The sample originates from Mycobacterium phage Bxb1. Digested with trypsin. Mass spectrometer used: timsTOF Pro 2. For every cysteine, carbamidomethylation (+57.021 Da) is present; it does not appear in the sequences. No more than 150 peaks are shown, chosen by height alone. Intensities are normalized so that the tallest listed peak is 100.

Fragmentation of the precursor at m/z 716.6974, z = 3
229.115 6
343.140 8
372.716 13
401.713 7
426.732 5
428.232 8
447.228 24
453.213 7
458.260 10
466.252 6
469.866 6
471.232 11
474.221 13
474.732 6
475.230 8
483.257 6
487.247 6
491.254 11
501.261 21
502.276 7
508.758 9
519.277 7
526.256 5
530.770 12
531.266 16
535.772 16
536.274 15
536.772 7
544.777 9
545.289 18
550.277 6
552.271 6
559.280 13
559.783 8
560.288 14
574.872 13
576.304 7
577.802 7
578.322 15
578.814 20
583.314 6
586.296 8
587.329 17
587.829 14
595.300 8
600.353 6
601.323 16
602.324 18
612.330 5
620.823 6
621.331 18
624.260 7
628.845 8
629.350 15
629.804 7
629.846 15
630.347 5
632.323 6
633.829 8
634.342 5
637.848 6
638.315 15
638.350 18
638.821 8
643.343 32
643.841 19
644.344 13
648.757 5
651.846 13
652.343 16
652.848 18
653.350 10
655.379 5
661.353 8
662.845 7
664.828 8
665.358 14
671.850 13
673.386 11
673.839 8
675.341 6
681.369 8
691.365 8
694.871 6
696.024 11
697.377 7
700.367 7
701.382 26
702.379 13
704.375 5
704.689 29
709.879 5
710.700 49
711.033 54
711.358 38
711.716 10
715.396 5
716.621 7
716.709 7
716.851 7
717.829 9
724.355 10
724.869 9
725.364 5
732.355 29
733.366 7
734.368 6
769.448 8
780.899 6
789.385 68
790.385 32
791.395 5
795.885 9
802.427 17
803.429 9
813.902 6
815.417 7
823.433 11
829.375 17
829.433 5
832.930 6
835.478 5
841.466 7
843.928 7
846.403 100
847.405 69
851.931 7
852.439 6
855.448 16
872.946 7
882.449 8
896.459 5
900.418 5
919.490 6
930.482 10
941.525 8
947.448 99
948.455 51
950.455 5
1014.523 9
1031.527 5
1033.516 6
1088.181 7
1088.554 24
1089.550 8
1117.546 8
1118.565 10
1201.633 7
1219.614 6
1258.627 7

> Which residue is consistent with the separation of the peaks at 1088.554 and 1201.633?
The difference is 113.079, which corresponds to leucine or isoleucine (L/I), residue mass 113.084.

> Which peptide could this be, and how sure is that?
ADKATTITAGTGLTGGGDLSANR (99%)

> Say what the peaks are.
229.115: int DL
401.713: b8 2+
428.232: b9-H2O 2+
447.228: y4
474.221: y10 2+
487.247: b5
530.770: y11 2+
535.772: b12-H2O 2+
536.274: b12-H2O 2+ iso1
536.772: b12-H2O 2+ iso2
544.777: b12 2+
550.277: y12-H2O 2+
559.280: y12 2+
559.783: y12 2+ iso1
601.323: b13 2+
629.804: y14-NH3 2+
638.315: y14 2+
638.821: y14 2+ iso1
651.846: b14 2+
652.343: b14 2+ iso1
652.848: b14 2+ iso2
653.350: b14 2+ iso3
664.828: y15-H2O 2+
671.850: b15-NH3 2+
673.386: a7
673.839: y15 2+
675.341: y6
701.382: b7
710.700: precursor-H2O 3+
711.033: precursor-H2O 3+ iso1
724.355: y16 2+
732.355: y7
780.899: y17 2+
789.385: y8
790.385: y8 iso1
791.395: y8 iso2
802.427: b8
803.429: b8 iso1
829.375: y9-NH3
846.403: y9
847.405: y9 iso1
855.448: b9-H2O
872.946: y19-H2O 2+
930.482: b10
947.448: y10
948.455: y10 iso1
1031.527: b11
1088.554: b12
1089.550: b12 iso1
1117.546: y12
1201.633: b13

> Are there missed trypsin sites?
The number of missed sites is 1: after K3.

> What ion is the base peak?
m/z 846.403 is due to y9, that is, the last 9 residues (GGGDLSANR), charge 1+.

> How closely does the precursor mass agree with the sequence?
Calc. m/z 716.7012, error -5.3 ppm.

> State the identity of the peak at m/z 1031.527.
m/z 1031.527 is identified as b11, representing the first 11 residues (ADKATTITAGT), charge 1+.